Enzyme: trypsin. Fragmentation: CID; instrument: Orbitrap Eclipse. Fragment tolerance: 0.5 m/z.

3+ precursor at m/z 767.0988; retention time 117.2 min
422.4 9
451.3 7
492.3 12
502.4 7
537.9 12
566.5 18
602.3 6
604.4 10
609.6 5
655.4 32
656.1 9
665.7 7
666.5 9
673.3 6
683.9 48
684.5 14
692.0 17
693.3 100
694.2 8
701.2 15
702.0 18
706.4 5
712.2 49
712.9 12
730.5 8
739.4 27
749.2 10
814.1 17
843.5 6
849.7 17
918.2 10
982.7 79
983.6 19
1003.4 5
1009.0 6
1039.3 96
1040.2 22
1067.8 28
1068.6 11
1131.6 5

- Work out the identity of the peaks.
  y5 602.3; y6 673.3; b5 730.5; b6 843.5; b7 1003.4; b7^2 502.4; b9 1131.6; b9^2 566.5; b11^2 665.7; b12^2 701.2; b14^2 814.1; b15^2 849.7; b16^2 918.2; b17^2 982.7; b18^2 1039.3; b19^2 1067.8; y12-H2O^2 604.4; b12-H2O^2 692.0

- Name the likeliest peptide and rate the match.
  (tmtpro)-GLIAAIC(cam)AGPTALLAHEIGF (prob. 99%)

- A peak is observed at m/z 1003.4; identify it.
  What appears at m/z 1003.4 is b7, namely the first 7 residues (GLIAAIC), charge 1+.